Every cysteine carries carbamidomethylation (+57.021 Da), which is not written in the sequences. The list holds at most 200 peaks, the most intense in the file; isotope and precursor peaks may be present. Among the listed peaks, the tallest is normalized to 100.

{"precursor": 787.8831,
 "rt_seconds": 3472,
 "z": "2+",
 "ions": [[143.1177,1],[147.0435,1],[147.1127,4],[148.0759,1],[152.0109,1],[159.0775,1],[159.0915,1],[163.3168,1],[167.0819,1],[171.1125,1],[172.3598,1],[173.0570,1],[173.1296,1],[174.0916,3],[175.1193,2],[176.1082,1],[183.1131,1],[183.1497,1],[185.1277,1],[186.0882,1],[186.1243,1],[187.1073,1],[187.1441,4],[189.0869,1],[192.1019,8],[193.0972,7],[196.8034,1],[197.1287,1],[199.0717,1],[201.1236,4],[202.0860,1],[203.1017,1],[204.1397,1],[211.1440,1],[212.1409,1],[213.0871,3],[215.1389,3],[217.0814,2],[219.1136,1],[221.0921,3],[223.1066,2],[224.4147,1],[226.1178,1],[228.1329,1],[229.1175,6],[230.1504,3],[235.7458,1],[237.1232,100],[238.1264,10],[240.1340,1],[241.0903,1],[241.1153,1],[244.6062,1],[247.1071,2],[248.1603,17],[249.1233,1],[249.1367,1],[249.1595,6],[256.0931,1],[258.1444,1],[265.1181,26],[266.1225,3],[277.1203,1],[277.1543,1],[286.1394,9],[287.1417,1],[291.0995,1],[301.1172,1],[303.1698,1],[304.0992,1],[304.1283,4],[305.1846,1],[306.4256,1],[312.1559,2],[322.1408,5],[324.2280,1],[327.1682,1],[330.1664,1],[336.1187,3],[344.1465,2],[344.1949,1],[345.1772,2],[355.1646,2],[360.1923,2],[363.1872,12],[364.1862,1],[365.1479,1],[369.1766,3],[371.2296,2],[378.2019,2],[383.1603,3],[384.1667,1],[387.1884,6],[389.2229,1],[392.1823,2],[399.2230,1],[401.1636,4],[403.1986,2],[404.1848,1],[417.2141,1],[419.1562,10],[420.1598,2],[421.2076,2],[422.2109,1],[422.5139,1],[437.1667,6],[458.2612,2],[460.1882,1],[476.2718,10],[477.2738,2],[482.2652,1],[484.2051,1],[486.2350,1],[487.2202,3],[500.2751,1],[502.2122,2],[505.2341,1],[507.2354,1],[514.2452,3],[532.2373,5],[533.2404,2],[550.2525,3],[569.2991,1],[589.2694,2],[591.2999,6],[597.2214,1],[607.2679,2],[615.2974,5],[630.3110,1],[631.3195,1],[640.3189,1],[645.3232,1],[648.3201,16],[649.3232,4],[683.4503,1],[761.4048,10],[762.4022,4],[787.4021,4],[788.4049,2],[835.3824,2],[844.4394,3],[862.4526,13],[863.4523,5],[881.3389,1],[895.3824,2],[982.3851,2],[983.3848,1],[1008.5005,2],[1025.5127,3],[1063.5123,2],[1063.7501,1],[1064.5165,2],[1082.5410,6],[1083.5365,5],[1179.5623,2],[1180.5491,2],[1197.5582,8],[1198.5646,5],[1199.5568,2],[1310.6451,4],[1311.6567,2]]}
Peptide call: TYLDGYTLGDIDTK
Estimated confidence: confident, 99%
Lower-ranked matches: nothing close
Mods: none
Error: +0.3 ppm
Intensity explained: 73%
Cleavages seen: 12 of 13
Protein: glutamate--tRNA ligase (MMYC01_207273, A0A175VZ50)
Organism: Madurella mycetomatis
Stretches of unproven order: T1-Y2
Fragment matches: {"237.12": "a2", "265.12": "b2", "248.16": "y2", "648.32": "y6", "862.45": "y8", "363.19": "y3", "238.13": "a2 isotope", "761.40": "y7", "476.27": "y4", "286.14": "LDG internal", "1197.56": "y11", "193.10": "GY-CO internal", "1082.54": "y10", "387.19": "TLGD internal", "437.17": "DGYT internal", "229.12": "LD internal", "249.16": "YL-CO internal", "591.30": "y5", "532.24": "b5-H2O", "863.45": "y8 isotope", "1198.56": "y11 isotope", "322.14": "GYT internal", "1083.54": "y10 isotope", "762.40": "y7 isotope", "649.32": "y6 isotope", "304.13": "GYT-H2O internal", "201.12": "LD-CO internal", "1310.65": "y12", "401.16": "GDID internal", "147.11": "y1", "187.14": "TL-CO internal", "266.12": "b2 isotope", "215.14": "TL internal", "550.25": "b5", "844.44": "y8-H2O", "221.09": "GY internal", "230.15": "y2-H2O", "336.12": "DGY internal", "1025.51": "y9", "345.18": "y3-H2O", "477.27": "y4 isotope", "312.16": "IDT-H2O internal", "247.11": "b2-H2O", "360.19": "b3-H2O", "217.08": "DT internal", "458.26": "y4-H2O", "1179.56": "y11-H2O", "1311.66": "y12 isotope", "1064.52": "y10-H2O", "392.18": "YLD internal", "378.20": "b3", "533.24": "b5-H2O isotope", "344.15": "DID internal", "277.15": "YL internal", "630.31": "y6-H2O", "173.06": "DG internal", "330.17": "IDT internal", "197.13": "TL-H2O internal", "143.12": "LG-CO internal", "631.32": "y6-H2O isotope", "287.14": "LDG internal isotope", "399.22": "LGDI internal", "171.11": "LG internal", "199.07": "DT-H2O internal", "189.09": "DT-CO internal"}

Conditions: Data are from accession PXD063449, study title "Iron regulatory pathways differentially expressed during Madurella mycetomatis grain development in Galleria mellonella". Sampled organism(s): Madurella mycetomatis. Recorded for this sample: strain: MM55; material: mycelia; treatment: iron limitation; time: 7 days; medium: iron-deplete yeast nitrogen base with glucose and glutamine, pH 6.5; extract: SDS lysate, FASP tryptic digest. The sample was digested using trypsin. The peptide ions were fragmented by HCD; the mass spectrometer was Q Exactive.